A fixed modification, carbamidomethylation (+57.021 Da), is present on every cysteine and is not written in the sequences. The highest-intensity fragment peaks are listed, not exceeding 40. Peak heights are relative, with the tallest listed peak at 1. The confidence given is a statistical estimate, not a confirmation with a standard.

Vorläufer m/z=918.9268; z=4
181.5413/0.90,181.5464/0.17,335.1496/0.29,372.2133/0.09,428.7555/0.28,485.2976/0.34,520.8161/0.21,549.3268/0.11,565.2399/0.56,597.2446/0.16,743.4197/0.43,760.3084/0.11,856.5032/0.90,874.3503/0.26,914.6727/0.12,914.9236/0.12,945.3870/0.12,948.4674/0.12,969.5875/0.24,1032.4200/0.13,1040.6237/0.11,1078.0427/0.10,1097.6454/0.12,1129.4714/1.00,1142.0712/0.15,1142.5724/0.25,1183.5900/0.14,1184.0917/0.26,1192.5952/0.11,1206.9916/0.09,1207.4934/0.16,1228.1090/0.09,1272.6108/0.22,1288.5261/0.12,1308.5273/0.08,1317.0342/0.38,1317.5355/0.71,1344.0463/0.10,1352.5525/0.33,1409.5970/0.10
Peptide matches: {"RPYGVGLLIAGYDD[Dehydrated]MGPHIFQTCPSANYFDCR": "tentative, 40%", "RPYGVGLLIAGYD[Dehydrated]DMGPHIFQTCPSANYFDCR": "tentative, 40%"}
Protein: Proteasome subunit alpha type-1 (PSMA1, P25786)
Position in protein: 126-157
Organism: Homo sapiens
Precursor neutral mass: 3671.678 Da
Interpreted peaks (first sequence): 335.1496 is y2, 372.2133 is b7 2+, 428.7555 is b8 2+, 485.2976 is b9 2+, 520.8161 is b10 2+, 549.3268 is b11 2+, 565.2399 is y9 2+, 597.2446 is y4, 743.4197 is b7, 760.3084 is y5, 856.5032 is b8, 874.3503 is y6, 914.6727 is precursor-NH3 4+, 914.9236 is precursor-NH3 4+ iso1, 945.3870 is y7, 969.5875 is b9, 1032.4200 is y8, 1040.6237 is b10, 1078.0427 is b20 2+, 1097.6454 is b11, 1129.4714 is y9, 1142.0712 is b21 2+, 1142.5724 is b21 2+ iso1, 1183.5900 is b22-H2O 2+, 1184.0917 is b22-NH3 2+, 1192.5952 is b22 2+, 1206.9916 is y20 2+, 1207.4934 is y20 2+ iso1, 1272.6108 is b23 2+, 1288.5261 is y21 2+, 1308.5273 is y22-NH3 2+, 1317.0342 is y22 2+, 1317.5355 is y22 2+ iso1, 1344.0463 is y23-NH3 2+, 1352.5525 is y23 2+

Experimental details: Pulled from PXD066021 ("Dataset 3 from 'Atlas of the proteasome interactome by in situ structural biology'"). Species of origin: Homo sapiens. Sample details: strain: HCT116; material: cells; genotype: RPN11 biotin-TEV tagged knock-in; treatment: in situ SDA UV crosslinking. For digestion, trypsin was used. Source instrument: Orbitrap Eclipse.